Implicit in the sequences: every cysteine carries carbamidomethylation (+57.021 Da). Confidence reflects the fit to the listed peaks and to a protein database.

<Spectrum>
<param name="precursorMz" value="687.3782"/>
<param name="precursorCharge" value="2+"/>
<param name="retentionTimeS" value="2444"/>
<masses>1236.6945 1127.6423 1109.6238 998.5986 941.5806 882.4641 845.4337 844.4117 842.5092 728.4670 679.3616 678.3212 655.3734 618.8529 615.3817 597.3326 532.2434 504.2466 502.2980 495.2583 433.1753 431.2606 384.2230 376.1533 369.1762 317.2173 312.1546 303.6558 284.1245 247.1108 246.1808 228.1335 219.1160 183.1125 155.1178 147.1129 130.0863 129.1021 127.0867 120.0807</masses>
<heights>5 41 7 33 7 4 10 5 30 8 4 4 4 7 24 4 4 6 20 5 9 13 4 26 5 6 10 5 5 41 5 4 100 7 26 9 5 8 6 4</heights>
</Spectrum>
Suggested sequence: M[Oxidation]VEGVNILANAVK [confident]
Formula: C59H104N16O19S | Calculated monoisotopic mass: 1372.7384 Da | Share of listed intensity explained: 82% | Bonds covered: 11 of 12 | Measured neutral mass: 1372.742 Da
Peak annotations: [(129.1021, "y(1)-H2O+"), (130.0863, "y(1)-NH3+"), (147.1129, "y(1)+"), (183.1125, "b(2)-CH4SO+"), (219.1160, "a(2)+"), (228.1335, "internal NI"), (246.1808, "y(2)+"), (247.1108, "b(2)+"), (312.1546, "b(3)-CH4SO+"), (317.2173, "y(3)+"), (369.1762, "b(4)-CH4SO+"), (376.1533, "b(3)+"), (384.2230, "internal GVNI"), (431.2606, "y(4)+"), (433.1753, "b(4)+"), (502.2980, "y(5)+"), (504.2466, "a(5)+"), (532.2434, "b(5)+"), (615.3817, "y(6)+"), (655.3734, "parent-CH4SO++"), (728.4670, "y(7)+"), (842.5092, "y(8)+"), (941.5806, "y(9)+"), (998.5986, "y(10)+"), (1109.6238, "y(11)-H2O+"), (1127.6423, "y(11)+")]

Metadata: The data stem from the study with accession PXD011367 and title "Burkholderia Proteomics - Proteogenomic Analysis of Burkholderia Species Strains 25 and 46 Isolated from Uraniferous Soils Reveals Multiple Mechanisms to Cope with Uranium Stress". organism=Burkholderia sp. H5.7(2011). Experimental condition: strain: SRS-46; genome: SAMN08567954; material: cells; treatment: uranyl nitrate; dose: 1000 µM uranium; time: 1 day; medium: 4 M medium with 0.04% yeast extract. Digestion of the proteins employed trypsin. For these measurements the instrument was Q Exactive.